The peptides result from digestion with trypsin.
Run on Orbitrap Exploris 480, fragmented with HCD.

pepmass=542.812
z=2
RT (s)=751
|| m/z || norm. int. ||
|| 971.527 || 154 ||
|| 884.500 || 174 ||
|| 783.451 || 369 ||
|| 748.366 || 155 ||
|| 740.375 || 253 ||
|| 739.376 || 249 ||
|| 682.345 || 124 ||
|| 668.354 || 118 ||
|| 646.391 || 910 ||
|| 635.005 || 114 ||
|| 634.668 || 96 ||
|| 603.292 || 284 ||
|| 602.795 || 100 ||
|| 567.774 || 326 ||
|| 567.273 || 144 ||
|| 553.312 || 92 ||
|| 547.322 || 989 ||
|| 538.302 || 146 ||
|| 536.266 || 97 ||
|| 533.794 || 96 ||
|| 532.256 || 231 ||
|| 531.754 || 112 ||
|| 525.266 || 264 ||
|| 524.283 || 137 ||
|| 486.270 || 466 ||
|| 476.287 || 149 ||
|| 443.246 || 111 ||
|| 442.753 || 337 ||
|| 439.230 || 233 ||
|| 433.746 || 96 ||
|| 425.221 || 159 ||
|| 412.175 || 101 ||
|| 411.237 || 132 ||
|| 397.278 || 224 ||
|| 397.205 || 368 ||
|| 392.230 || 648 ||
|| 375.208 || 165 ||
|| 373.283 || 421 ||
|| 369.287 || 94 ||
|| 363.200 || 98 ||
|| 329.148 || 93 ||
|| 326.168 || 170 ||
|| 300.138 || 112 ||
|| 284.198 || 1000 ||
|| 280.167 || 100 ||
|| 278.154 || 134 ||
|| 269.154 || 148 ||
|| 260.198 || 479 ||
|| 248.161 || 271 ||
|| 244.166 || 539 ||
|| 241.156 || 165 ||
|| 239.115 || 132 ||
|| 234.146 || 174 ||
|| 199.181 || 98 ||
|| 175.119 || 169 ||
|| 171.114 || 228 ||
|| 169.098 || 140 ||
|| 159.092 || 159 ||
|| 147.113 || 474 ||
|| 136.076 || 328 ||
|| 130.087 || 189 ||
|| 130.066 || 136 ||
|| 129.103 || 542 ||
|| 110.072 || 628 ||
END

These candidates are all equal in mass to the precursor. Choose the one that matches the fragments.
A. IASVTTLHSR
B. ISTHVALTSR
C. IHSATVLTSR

Choice B, ISTHVALTSR.

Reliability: 0.99
Identified fragments: imm(H) = 110.072, y(1) = 175.119, VAL internal = 284.198, y(3) = 363.200, y(7)++ = 392.230, a(4) = 411.237, y(8)-H2O++ = 433.746, b(4) = 439.230, y(8)++ = 442.753, y(4) = 476.287, y(9)++ = 486.270, b(5) = 538.302, y(5) = 547.322, y(6) = 646.391, y(7) = 783.451, y(8) = 884.500, y(9) = 971.527